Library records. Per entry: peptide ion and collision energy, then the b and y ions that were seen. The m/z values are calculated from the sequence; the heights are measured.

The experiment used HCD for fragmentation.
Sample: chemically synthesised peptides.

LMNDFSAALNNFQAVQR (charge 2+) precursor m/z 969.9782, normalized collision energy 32
1. 175.119  28 = y1
2. 245.132  31 = b2
3. 303.178  46 = y2
4. 359.175  10 = b3
5. 402.246  24 = y3
6. 473.283  40 = y4
7. 474.202  28 = b4
8. 601.342  30 = y5
9. 621.270  6 = b5
10. 708.302  4 = b6
11. 748.410  28 = y6
12. 779.339  2 = b7
13. 850.376  5 = b8
14. 862.453  36 = y7
15. 976.496  100 = y8
16. 1089.580  90 = y9
17. 1160.617  99 = y10
18. 1231.654  67 = y11
19. 1318.686  93 = y12
20. 1338.615  2 = b12
21. 1465.755  24 = y13
22. 1580.782  11 = y14
23. 1694.824  8 = y15

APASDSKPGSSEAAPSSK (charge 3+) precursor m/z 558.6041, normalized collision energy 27
1. 147.113  3 = y1
2. 169.097  27 = b2
3. 240.134  11 = b3
4. 327.166  3 = b4
5. 418.230  8 = y4
6. 442.193  3 = b5
7. 509.246  12 = y11²⁺
8. 560.304  4 = y6
9. 573.293  3 = y12²⁺
10. 616.810  9 = y13²⁺
11. 674.323  16 = y14²⁺
12. 717.839  59 = y15²⁺
13. 753.358  100 = y16²⁺
14. 754.373  22 = b8
15. 801.884  11 = y17²⁺
16. 920.432  4 = y10
17. 1017.485  14 = y11

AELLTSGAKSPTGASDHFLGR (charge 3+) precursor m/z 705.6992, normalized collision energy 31
1. 175.119  5 = y1
2. 201.087  80 = b2
3. 232.140  8 = y2
4. 314.171  100 = b3
5. 315.180  23 = y5²⁺
6. 345.224  9 = y3
7. 372.693  3 = y6²⁺
8. 416.209  8 = y7²⁺
9. 427.255  12 = b4
10. 451.728  3 = y8²⁺
11. 480.238  8 = y9²⁺
12. 492.293  14 = y4
13. 528.303  6 = b5
14. 530.762  1 = y10²⁺
15. 579.289  16 = y11²⁺
16. 615.335  1 = b6
17. 622.805  18 = y12²⁺
18. 629.352  27 = y5
19. 686.852  18 = y13²⁺
20. 722.371  7 = y14²⁺
21. 743.393  2 = b8
22. 744.379  9 = y6
23. 750.881  30 = y15²⁺
24. 794.397  47 = y16²⁺
25. 812.402  2 = b17²⁺
26. 831.411  14 = y7
27. 844.921  93 = y17²⁺
28. 901.463  38 = y18²⁺
29. 902.448  16 = y8
30. 942.479  3 = b19²⁺
31. 958.005  20 = y19²⁺
32. 958.520  21 = b10
33. 959.469  15 = y9
34. 1060.517  7 = y10
35. 1157.570  33 = y11
36. 1244.602  21 = y12
37. 1372.697  3 = y13
38. 1486.738  2 = b16

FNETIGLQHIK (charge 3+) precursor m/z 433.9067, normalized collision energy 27
1. 147.113  21 = y1
2. 199.132  1 = y3²⁺
3. 260.197  17 = y2
4. 262.119  38 = b2
5. 263.161  3 = y4²⁺
6. 319.703  8 = y5²⁺
7. 348.214  36 = y6²⁺
8. 391.161  8 = b3
9. 397.256  25 = y3
10. 404.756  31 = y7²⁺
11. 455.279  16 = y8²⁺
12. 492.209  12 = b4
13. 519.801  18 = y9²⁺
14. 525.314  30 = y4
15. 576.822  26 = y10²⁺
16. 605.293  1 = b5
17. 638.398  14 = y5
18. 662.314  1 = b6
19. 695.420  100 = y6
20. 775.398  1 = b7
21. 808.504  22 = y7
22. 903.457  1 = b8
23. 909.552  16 = y8
24. 1038.594  1 = y9

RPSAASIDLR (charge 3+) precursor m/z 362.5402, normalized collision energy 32
1. 175.119  39 = y1
2. 242.137  1 = b5²⁺
3. 254.161  8 = b2
4. 285.653  1 = b6²⁺
5. 288.203  100 = y2
6. 341.193  10 = b3
7. 342.195  2 = b7²⁺
8. 403.230  49 = y3
9. 412.230  41 = b4
10. 465.256  3 = y9²⁺
11. 483.267  24 = b5
12. 516.314  9 = y4
13. 570.299  21 = b6
14. 603.346  17 = y5
15. 674.383  2 = y6

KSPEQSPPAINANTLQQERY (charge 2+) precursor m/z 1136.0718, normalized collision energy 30
1. 216.134  3 = b2
2. 338.182  9 = y2
3. 467.225  6 = y3
4. 570.288  8 = b5
5. 595.283  15 = y4
6. 657.320  34 = b6
7. 723.342  11 = y5
8. 754.373  5 = b7
9. 807.915  100 = y14²⁺
10. 836.426  7 = y6
11. 851.426  5 = b8
12. 851.431  5 = y15²⁺
13. 922.463  4 = b9
14. 937.474  7 = y7
15. 1028.508  77 = y18²⁺
16. 1035.547  8 = b10
17. 1045.535  8 = b19²⁺
18. 1051.517  12 = y8
19. 1072.024  20 = y19²⁺
20. 1122.554  12 = y9
21. 1149.590  4 = b11
22. 1236.597  24 = y10
23. 1349.681  6 = y11
24. 1420.718  4 = y12
25. 1517.771  7 = y13
26. 1614.823  13 = y14

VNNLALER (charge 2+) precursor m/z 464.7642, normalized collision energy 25
1. 175.119  7 = y1
2. 214.119  41 = b2
3. 301.187  1 = y5²⁺
4. 304.162  9 = y2
5. 328.162  27 = b3
6. 358.208  2 = y6²⁺
7. 415.230  7 = y7²⁺
8. 417.246  33 = y3
9. 441.246  8 = b4
10. 488.283  100 = y4
11. 512.283  2 = b5
12. 601.367  35 = y5
13. 625.367  1 = b6
14. 715.410  93 = y6
15. 829.453  40 = y7

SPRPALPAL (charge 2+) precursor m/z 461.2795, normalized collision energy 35
1. 132.102  10 = y1
2. 185.092  1 = b2
3. 203.139  4 = y2
4. 219.627  1 = b4²⁺
5. 255.145  1 = b5²⁺
6. 300.192  20 = y3
7. 311.687  2 = b6²⁺
8. 341.193  7 = b3
9. 360.214  4 = b7²⁺
10. 395.732  1 = b8²⁺
11. 413.276  1 = y4
12. 438.246  1 = b4
13. 509.283  18 = b5
14. 622.367  100 = b6
15. 719.420  1 = b7
16. 737.467  1 = y7
17. 790.457  14 = b8

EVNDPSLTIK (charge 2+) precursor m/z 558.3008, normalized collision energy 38
1. 147.113  23 = y1
2. 229.118  9 = b2
3. 260.197  13 = y2
4. 329.710  9 = y6²⁺
5. 343.161  1 = b3
6. 361.245  31 = y3
7. 458.188  1 = b4
8. 474.329  12 = y4
9. 561.361  17 = y5
10. 658.413  100 = y6
11. 773.440  9 = y7
12. 887.483  16 = y8

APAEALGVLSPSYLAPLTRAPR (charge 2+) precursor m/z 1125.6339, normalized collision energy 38
1. 169.097  44 = b2
2. 175.119  15 = y1
3. 240.134  22 = b3
4. 272.172  18 = y2
5. 343.209  20 = y3
6. 369.177  100 = b4
7. 440.214  43 = b5
8. 499.310  7 = y4
9. 553.298  15 = b6
10. 610.320  26 = b7
11. 671.385  14 = y12²⁺
12. 709.388  18 = b8
13. 714.902  12 = y13²⁺
14. 771.444  4 = y14²⁺
15. 810.494  12 = y7
16. 820.978  4 = y15²⁺
17. 822.472  8 = b9
18. 849.489  10 = y16²⁺
19. 881.532  11 = y8
20. 906.031  5 = y17²⁺
21. 941.549  21 = y18²⁺
22. 994.616  5 = y9
23. 1006.557  4 = b11
24. 1090.115  9 = y21²⁺
25. 1157.679  3 = y10
26. 1341.764  23 = y12
27. 1369.736  7 = b14
28. 1428.796  15 = y13
29. 1541.880  14 = y14

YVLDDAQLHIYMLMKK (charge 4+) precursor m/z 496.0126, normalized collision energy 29
1. 136.088  4 = y3³⁺
2. 147.113  12 = y1
3. 263.139  24 = b2
4. 275.208  6 = y2
5. 406.248  4 = y3
6. 463.764  3 = y7²⁺
7. 519.332  4 = y4
8. 528.261  3 = b9²⁺
9. 532.293  10 = y8²⁺
10. 535.942  3 = y13³⁺
11. 573.637  14 = y14³⁺
12. 588.835  10 = y9²⁺
13. 650.373  7 = y5
14. 652.865  9 = y10²⁺
15. 688.383  25 = y11²⁺
16. 745.897  62 = y12²⁺
17. 803.410  100 = y13²⁺
18. 813.436  10 = y6
19. 859.952  7 = y14²⁺
20. 926.520  8 = y7
21. 1063.579  9 = y8
22. 1176.663  5 = y9

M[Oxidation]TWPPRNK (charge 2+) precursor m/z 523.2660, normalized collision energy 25
1. 147.113  100 = y1
2. 249.090  42 = b2
3. 399.224  39 = y6²⁺
4. 435.170  51 = b3
5. 450.213  64 = b7²⁺
6. 611.362  79 = y5
7. 797.442  42 = y6